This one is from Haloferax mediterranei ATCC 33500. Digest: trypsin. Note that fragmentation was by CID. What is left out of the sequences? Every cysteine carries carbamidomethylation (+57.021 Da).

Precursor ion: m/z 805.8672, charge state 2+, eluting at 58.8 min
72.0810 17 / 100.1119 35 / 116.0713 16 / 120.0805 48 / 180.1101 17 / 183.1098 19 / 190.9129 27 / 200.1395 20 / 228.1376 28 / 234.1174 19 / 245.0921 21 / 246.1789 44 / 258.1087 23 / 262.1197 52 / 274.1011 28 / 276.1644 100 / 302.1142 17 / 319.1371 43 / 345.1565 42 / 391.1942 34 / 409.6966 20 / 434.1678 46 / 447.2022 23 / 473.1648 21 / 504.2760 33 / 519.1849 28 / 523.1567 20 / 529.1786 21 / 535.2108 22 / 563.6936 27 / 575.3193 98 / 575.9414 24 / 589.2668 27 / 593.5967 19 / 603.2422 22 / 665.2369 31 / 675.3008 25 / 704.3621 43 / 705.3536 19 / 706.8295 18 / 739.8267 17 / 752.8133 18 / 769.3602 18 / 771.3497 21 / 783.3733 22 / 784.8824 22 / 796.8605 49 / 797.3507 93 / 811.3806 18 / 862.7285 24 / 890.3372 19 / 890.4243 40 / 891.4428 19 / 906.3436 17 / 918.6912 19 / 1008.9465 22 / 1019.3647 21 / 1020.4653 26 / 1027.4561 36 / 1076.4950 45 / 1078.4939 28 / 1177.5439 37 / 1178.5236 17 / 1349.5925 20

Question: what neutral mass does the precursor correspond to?
1609.720 Da, where the mass equals 2 times (m/z − 1.00728).

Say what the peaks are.
120.0805: immonium F, 245.0921: b2-NH3, 262.1197: b2, 274.1011: internal GDT, 276.1644: y2, 302.1142: b3-NH3, 319.1371: b3, 391.1942: y3, 434.1678: b4, 504.2760: y4, 535.2108: b5, 575.3193: y5, 589.2668: y10(2+), 675.3008: y12(2+), 704.3621: y6, 796.8605: precursor-H2O(2+), 797.3507: precursor-NH3(2+), 890.3372: b8-NH3, 890.4243: y7, 1019.3647: b9-NH3, 1076.4950: y9, 1177.5439: y10, 1349.5925: y12

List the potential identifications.
  FNGDTGEWEALDTR (probable)

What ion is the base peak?
m/z 276.1644 is y2: the last 2 residues (TR), charge 1+.